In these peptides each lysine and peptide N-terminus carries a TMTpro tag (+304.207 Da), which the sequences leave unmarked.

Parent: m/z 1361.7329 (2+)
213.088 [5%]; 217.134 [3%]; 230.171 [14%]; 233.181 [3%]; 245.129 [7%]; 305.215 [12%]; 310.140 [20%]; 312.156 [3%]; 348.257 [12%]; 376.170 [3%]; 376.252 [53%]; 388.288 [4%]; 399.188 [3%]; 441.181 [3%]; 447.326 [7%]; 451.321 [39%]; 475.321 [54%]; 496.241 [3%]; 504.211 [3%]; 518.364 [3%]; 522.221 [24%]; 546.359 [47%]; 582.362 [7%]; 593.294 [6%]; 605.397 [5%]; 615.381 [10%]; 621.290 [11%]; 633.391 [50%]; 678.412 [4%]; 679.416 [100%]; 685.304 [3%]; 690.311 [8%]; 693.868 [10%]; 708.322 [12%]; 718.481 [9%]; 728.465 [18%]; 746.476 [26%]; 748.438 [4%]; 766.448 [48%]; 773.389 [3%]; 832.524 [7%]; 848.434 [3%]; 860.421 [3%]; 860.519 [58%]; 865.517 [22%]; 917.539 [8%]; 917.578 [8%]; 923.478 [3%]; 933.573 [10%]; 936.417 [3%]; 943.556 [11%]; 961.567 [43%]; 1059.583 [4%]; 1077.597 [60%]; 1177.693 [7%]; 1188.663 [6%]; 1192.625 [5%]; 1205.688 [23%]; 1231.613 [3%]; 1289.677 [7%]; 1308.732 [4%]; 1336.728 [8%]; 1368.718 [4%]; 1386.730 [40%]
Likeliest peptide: AVASLNTPFMPPDPDVSPMK
Certainty: 99%
Precursor mass error: +5.3 ppm
Matched intensity: 91%
Backbone bonds with an ion: 17 of 19
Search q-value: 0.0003
Fragment matches: 213.088 internal PD, 217.134 internal PF-CO, 245.129 internal PF, 305.215 whole tag, 310.140 internal PPD, 312.156 internal PDV, 348.257 a1, 376.170 internal PFM, 376.252 b1, 399.188 internal PDVS, 441.181 internal MPPD, 447.326 a2, 451.321 y1, 475.321 b2, 496.241 internal PDVSP, 518.364 a3, 522.221 internal PPDPD, 546.359 b3, 582.362 y2, 605.397 a4, 615.381 b4-H2O, 621.290 internal PPDPDV, 633.391 b4, 679.416 y3, 685.304 internal PFMPPD, 693.868 y10++, 718.481 a5, 728.465 b5-H2O, 746.476 b5, 748.438 y4-H2O, 766.448 y4, 832.524 a6, 860.519 b6, 865.517 y5, 933.573 a7, 943.556 b7-H2O, 961.567 b7, 1059.583 y7-H2O, 1077.597 y7, 1177.693 a9, 1188.663 b9-NH3, 1192.625 y8, 1205.688 b9, 1289.677 y9, 1308.732 a10, 1336.728 b10, 1368.718 y10-H2O, 1386.730 y10

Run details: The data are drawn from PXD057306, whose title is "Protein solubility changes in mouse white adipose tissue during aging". Source organism: Mus musculus. The protein sample was treated with trypsin for digestion. Instrument and fragmentation method: Q Exactive HF, HCD.